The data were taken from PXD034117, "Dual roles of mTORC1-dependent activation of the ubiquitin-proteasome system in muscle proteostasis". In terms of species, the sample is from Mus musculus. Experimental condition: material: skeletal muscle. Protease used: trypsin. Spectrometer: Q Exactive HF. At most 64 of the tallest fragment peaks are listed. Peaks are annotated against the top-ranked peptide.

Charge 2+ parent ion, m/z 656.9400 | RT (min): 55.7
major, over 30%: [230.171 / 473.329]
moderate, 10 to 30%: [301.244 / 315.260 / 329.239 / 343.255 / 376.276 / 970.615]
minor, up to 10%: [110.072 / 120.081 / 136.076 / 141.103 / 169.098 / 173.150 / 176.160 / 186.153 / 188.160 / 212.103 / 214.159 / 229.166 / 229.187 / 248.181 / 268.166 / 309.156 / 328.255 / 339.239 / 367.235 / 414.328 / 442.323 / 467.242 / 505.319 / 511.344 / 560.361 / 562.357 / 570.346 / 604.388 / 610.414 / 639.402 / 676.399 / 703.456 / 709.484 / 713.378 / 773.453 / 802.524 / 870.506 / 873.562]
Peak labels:
- 376.276: y1 +K[TMT6plex]
- 505.319: y2 +E
- 604.388: y3 +V
- 703.456: y4 +V
- 802.524: y5 +V
- 873.562: y6 +A
- 970.615: y7 +P
- 343.255: b1 +[TMT6plex]-I
- 511.344: b3 +PA
- 610.414: b4 +V
- 709.484: b5 +V
- 315.260: a1
- 268.166: int(PAV)
- 367.235: int(PAVV)
- 230.171: cleaved tag
Suggested sequence: [TMT6plex]-IPAVVVEK[TMT6plex]
Estimated confidence: 0.99
Other contenders: none
Formula: C56[13C]8H111N11[15N]2O15 | Theoretical neutral mass: 1311.8532 Da | Explained intensity: 58% | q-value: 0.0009 | Protein's organism: Mus musculus | Neutral mass: 1311.865 Da